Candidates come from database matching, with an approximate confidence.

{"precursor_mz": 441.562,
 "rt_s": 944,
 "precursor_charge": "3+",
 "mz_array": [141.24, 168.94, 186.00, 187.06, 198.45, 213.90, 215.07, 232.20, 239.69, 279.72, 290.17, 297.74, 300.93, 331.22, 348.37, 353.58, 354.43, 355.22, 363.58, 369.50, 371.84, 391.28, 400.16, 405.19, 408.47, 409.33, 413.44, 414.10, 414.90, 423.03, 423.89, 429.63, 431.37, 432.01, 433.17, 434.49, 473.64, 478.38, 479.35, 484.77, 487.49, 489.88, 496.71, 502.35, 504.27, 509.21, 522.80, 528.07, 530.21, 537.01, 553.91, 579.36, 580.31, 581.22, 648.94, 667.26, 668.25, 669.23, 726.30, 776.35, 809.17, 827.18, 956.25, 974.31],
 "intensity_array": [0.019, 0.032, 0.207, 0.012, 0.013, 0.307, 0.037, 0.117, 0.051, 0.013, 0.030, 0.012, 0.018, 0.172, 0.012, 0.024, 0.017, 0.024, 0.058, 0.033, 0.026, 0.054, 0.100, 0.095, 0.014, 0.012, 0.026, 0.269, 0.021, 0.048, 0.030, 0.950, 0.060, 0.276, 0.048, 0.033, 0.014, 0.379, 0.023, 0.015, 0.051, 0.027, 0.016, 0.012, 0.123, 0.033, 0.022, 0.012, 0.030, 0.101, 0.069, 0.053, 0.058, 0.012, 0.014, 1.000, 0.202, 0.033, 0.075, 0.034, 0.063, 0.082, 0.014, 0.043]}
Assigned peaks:
* 232.20 = y2 +GR
* 331.22 = y3 +V
* 478.38 = y4 +F
* 239.69 = y4^2
* 579.36 = y5 +T
* 290.17 = y5^2
* 504.27 = y9^2
* 553.91 = y10^2 +V
* 414.10 = b8-18^2
* 479.35 = y4 iso1
Call: ESVGKNETFVGR (prob. 99%)
PTMs: none | Molecular formula: C56H91N17O20 | Calculated mass: 1321.6626 Da | Intensity explained: 22% | Species: Trichococcus patagoniensis | Order not fixed by the main ion series: E1-S2, G4-E7, G11-R12

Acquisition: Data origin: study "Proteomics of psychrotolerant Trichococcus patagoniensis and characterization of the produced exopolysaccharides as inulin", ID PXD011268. In terms of species, the sample is from Trichococcus patagoniensis. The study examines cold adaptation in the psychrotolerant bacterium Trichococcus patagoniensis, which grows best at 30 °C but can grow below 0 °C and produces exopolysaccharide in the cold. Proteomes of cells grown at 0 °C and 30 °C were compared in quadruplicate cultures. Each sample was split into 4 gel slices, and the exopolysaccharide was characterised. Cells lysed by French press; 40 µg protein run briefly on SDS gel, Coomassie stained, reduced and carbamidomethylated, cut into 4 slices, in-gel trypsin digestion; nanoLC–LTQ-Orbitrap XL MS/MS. The digesting enzyme was trypsin. Fragmentation technique: CID. Expect fragment mass errors of up to 0.5 m/z.